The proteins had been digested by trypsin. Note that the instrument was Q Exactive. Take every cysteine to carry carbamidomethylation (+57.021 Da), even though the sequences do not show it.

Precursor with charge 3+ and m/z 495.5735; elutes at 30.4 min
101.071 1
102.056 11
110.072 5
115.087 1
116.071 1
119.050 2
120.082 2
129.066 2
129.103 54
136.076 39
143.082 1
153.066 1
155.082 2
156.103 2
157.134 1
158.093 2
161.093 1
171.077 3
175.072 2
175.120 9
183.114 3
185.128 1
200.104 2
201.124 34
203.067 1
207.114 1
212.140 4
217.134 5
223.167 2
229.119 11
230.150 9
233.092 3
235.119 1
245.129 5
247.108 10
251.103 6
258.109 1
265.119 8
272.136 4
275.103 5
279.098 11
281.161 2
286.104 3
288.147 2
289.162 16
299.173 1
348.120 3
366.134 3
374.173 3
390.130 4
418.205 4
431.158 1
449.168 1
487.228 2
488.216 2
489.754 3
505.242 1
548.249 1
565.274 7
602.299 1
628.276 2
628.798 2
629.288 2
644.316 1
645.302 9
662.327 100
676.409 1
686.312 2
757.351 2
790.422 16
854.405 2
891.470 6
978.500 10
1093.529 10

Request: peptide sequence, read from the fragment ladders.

For precursor m/z 495.5735 and charge 3+: neutral mass 1483.699 Da.

y series (read from the C-terminus; start 19.018, water plus a proton):
y1 175.120: +156.102 = R
y2 289.162: +114.042 = N
y3 418.205: +129.043 = E
y4 565.274: +147.069 = F
y5 662.327: +97.053 = P
y6 790.422: +128.095 = K
y7 891.470: +101.048 = T
y8 978.500: +87.030 = S
y9 1093.529: +115.029 = D
The whole peptide (MH+) lies 391.18 above the last y ion, matching a gap, left open

What the steps support is [391.18 Da]DSTKPFENR; they leave the rest open.

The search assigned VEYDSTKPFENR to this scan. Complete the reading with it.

391.18: VEY, 391.174 by calculation
Calculated mass 1483.694 Da; observed 1483.699 Da.

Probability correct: 0.99
Fragment annotation:
175.120,y1
289.162,y2
418.205,y3
565.274,y4
662.327,y5
790.422,y6
891.470,y7
978.500,y8
489.754,y8^2
1093.529,y9
628.798,y10^2
229.119,b2
158.093,y1-17
272.136,y2-17
548.249,y4-17
644.316,y5-18
645.302,y5-17
374.173,b3-18
201.124,a2
175.072,internal DS-28
203.067,internal DS
212.140,internal TK-18
217.134,internal PF-28
230.150,internal TK
245.129,internal PF
251.103,internal YD-28
279.098,internal YD
488.216,internal PFEN
102.056,imm. E
120.082,imm. F
136.076,imm. Y